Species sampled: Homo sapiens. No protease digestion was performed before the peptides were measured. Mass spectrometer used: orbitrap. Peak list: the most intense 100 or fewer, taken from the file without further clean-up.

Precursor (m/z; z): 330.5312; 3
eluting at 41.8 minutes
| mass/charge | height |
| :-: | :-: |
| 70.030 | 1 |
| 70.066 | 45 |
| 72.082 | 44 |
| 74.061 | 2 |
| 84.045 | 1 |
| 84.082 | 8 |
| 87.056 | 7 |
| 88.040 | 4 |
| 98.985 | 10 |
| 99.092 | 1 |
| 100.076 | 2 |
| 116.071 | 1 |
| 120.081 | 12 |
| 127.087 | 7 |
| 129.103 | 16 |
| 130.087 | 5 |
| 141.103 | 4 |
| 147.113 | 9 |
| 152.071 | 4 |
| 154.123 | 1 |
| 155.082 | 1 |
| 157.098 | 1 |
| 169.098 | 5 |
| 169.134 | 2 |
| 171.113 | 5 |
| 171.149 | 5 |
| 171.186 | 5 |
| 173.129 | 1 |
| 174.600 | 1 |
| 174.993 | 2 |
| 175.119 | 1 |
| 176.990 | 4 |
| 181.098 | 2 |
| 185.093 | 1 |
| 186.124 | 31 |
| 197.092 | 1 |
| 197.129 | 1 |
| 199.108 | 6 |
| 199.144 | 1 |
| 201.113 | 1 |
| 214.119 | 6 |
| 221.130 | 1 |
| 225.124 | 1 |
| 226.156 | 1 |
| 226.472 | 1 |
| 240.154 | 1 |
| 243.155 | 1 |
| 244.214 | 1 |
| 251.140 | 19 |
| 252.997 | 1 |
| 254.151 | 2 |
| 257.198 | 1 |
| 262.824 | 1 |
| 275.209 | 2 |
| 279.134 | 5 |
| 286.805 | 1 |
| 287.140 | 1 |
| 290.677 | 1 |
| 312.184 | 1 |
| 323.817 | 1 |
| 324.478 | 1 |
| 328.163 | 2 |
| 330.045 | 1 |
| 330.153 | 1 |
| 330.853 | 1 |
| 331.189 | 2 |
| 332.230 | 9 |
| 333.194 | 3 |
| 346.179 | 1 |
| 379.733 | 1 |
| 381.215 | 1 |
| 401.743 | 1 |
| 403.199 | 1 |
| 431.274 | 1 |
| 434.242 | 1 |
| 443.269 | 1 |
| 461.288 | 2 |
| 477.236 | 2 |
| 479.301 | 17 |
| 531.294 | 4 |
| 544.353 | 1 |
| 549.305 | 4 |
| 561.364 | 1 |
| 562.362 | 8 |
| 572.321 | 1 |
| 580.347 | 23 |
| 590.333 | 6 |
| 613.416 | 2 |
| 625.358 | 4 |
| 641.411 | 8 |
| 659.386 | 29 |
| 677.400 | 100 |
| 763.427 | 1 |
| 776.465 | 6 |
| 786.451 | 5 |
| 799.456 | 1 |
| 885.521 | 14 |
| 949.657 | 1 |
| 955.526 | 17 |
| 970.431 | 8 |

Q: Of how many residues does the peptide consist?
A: Number of residues: 9.

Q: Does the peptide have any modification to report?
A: The answer is no.

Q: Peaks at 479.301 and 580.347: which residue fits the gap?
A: A difference of 101.046 is observed; it matches threonine (T), residue mass 101.048.

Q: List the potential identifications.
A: {"NVVPTFGKK": 0.99}

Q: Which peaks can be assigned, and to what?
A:
ion	m/z
y1 +K	147.11
y1 2+	74.06
y2 +K	275.21
y3 +G	332.23
y4 +F	479.30
y4 2+	240.15
y5 +T	580.35
y5 2+	290.68
y6 +P	677.40
y6 3+	226.47
y7 +V	776.47
b2 +NV	214.12
y1-H2O	129.10
y1-NH3	130.09
y2-H2O	257.20
y4-H2O	461.29
y6-H2O	659.39
y7-H2O 2+	379.73
b2-NH3	197.09
a1	87.06
a2	186.12
internal-VP-CO	169.13
internal-PT-CO	171.11
internal-VV-CO	171.15
internal-PT-H2O	181.10
internal-VP	197.13
internal-PT	199.11
internal-VV	199.14
internal-FGK	333.19
internal-PTF	346.18
internal-PTFG	403.20
internal-TFGK	434.24
internal-PTFGK	531.29
immonium P	70.07
immonium V	72.08
immonium K-NH3	84.08
immonium F	120.08